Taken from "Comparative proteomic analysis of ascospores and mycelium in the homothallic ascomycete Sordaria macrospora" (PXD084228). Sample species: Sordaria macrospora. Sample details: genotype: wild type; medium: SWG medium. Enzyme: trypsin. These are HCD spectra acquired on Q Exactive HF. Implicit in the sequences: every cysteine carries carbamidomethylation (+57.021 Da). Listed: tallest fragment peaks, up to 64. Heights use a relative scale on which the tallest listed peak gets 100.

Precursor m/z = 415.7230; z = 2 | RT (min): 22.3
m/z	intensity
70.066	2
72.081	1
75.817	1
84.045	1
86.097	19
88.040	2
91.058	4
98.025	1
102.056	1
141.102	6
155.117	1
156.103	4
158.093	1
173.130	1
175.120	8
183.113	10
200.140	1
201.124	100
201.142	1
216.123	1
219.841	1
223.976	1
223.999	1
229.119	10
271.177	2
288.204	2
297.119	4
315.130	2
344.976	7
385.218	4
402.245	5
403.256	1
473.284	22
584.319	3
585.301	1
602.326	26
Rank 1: DLEANLR
Assignment confidence: 0.98
Could also be: none
Molecular formula: C34H59N11O13; Theoretical neutral mass: 829.4294 Da; Backbone bonds with an ion: 5 of 6; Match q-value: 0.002; Protein: ATP synthase subunit alpha (SMACR_05959, A0A8S8ZW40); Location: 533-539; Precursor neutral mass: 829.431 Da
Identified fragments:
70.066	2	unassigned
72.081	1	unassigned
75.817	1	unassigned
84.045	1	E-H2O immonium
86.097	19	L/I immonium
88.040	2	a1
91.058	4	unassigned
98.025	1	unassigned
102.056	1	E immonium
141.102	6	unassigned
155.117	1	unassigned
156.103	4	unassigned
158.093	1	y1-NH3
173.130	1	unassigned
175.120	8	y1
183.113	10	unassigned
200.140	1	unassigned
201.124	100	a2
201.142	1	unassigned
216.123	1	unassigned
219.841	1	unassigned
223.976	1	unassigned
223.999	1	unassigned
229.119	10	b2
271.177	2	y2-NH3
288.204	2	y2
297.119	4	int EAN-H2O
315.130	2	int EAN
344.976	7	unassigned
385.218	4	y3-NH3
402.245	5	y3
403.256	1	unassigned
473.284	22	y4
584.319	3	y5-H2O
585.301	1	y5-NH3
602.326	26	y5